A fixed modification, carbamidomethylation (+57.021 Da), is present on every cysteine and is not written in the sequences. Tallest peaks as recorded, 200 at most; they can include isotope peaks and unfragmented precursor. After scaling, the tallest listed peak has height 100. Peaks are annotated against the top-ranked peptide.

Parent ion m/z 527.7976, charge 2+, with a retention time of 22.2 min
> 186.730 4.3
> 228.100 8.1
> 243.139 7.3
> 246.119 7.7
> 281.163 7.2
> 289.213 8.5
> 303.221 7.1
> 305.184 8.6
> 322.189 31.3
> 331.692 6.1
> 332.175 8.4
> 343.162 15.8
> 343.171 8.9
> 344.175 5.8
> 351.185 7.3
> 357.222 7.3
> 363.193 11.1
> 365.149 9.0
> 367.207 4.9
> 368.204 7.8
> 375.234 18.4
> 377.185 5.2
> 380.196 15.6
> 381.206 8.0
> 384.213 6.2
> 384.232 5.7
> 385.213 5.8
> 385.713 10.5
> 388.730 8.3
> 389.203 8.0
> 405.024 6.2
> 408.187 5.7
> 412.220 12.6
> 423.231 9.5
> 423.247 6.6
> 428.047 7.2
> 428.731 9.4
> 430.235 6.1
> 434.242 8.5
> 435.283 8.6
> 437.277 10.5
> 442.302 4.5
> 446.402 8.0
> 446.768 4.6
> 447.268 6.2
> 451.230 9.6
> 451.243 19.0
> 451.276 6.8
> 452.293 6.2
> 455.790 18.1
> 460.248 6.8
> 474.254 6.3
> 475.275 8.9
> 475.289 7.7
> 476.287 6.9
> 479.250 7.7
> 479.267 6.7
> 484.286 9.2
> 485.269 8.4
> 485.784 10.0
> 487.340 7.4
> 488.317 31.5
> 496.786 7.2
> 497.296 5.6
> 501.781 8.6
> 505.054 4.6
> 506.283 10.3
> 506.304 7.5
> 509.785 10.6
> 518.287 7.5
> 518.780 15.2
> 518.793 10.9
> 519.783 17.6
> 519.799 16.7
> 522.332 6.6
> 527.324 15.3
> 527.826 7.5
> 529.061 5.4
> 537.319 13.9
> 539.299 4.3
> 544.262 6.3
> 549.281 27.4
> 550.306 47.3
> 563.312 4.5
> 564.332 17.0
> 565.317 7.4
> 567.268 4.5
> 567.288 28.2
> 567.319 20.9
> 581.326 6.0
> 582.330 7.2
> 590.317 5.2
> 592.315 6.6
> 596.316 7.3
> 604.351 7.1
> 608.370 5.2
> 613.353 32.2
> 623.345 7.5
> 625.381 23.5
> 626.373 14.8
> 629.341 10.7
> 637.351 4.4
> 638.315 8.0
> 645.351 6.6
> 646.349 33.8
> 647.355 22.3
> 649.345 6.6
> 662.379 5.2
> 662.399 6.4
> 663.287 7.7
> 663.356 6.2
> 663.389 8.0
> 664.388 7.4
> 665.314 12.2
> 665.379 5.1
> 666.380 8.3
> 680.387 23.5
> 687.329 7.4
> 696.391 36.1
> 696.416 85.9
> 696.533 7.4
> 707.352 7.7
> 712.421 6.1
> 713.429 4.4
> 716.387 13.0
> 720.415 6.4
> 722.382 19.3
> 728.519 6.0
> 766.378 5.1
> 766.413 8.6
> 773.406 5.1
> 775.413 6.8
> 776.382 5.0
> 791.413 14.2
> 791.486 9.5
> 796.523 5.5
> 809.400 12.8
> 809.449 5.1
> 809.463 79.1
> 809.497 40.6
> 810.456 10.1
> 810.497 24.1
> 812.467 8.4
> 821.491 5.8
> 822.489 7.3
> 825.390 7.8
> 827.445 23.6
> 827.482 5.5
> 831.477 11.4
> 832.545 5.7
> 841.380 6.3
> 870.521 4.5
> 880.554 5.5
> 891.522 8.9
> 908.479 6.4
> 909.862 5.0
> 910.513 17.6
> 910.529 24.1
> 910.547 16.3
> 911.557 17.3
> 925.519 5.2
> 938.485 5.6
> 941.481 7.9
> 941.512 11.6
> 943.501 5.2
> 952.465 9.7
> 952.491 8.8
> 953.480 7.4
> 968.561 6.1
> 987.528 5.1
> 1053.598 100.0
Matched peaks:
- 228.100: b3-H2O
- 322.189: internal-LAH
- 331.692: b7-H2O++
- 357.222: y3-H2O
- 375.234: y3
- 380.196: internal-HIE
- 412.220: b5-H2O
- 430.235: b5
- 446.768: y8-H2O++
- 447.268: y8-NH3++
- 451.230: internal-AHIE
- 475.275: y9-H2O++
- 479.267: internal-HIEV
- 484.286: y9++
- 488.317: y4
- 518.793: precursor-H2O++
- 539.299: a6
- 549.281: b6-H2O
- 567.288: b6
- 625.381: y5
- 662.379: b7-H2O
- 680.387: b7
- 696.416: y6
- 791.413: b8-H2O
- 791.486: y7-H2O
- 809.400: b8
- 809.497: y7
- 810.497: y7 isotope
- 908.479: b9
- 910.529: y8
Ranking:
1. SGTLAHIEVK (99%)
Modifications: none
Chemical formula: C46H79N13O15
Precursor mass error: -1.1 ppm
Intensity explained: 26%
Measured neutral mass: 1053.581 Da
Order not fixed by the main ion series: none

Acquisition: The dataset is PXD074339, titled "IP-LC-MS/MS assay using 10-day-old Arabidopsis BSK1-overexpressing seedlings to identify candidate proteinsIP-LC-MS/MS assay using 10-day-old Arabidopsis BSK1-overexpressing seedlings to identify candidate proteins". Species of origin: Arabidopsis thaliana. Conditions of this sample: material: seedlings; time: 10 days; extract: anti-GFP immunoprecipitation. For digestion, trypsin was used. Mass spectrometer: timsTOF Pro. Fragmentation method: CID.